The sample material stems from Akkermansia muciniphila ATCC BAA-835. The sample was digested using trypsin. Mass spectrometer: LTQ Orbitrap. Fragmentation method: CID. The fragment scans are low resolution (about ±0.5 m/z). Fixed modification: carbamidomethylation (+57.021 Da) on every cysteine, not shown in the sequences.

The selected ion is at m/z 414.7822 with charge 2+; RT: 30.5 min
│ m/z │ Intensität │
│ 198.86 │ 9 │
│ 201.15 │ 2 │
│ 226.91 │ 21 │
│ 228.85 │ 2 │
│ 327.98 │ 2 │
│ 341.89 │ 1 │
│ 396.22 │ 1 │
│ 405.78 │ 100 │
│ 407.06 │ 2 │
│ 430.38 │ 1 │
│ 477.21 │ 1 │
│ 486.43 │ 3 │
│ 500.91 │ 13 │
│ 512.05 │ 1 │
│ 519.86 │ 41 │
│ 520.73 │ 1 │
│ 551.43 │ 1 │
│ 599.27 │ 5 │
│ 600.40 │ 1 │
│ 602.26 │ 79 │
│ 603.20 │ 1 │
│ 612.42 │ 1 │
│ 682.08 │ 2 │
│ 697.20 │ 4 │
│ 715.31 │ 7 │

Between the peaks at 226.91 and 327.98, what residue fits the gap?
That is a gap of 101.07, so it matches threonine (T) (residue mass 101.05).

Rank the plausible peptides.
ILTALGLK, probability 99%

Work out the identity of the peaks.
a(2)	198.86
b(2)	226.91
b(3)	327.98
precursor-18^2+	405.78
y(5)	500.91
y(6)	602.26
y(6) isotope	603.20
b(7)	682.08
y(7)-18	697.20
y(7)	715.31

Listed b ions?
b2, b3 and b7.

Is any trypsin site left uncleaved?
Missed cleavages: none.

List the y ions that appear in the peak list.
y5, y6 and y7.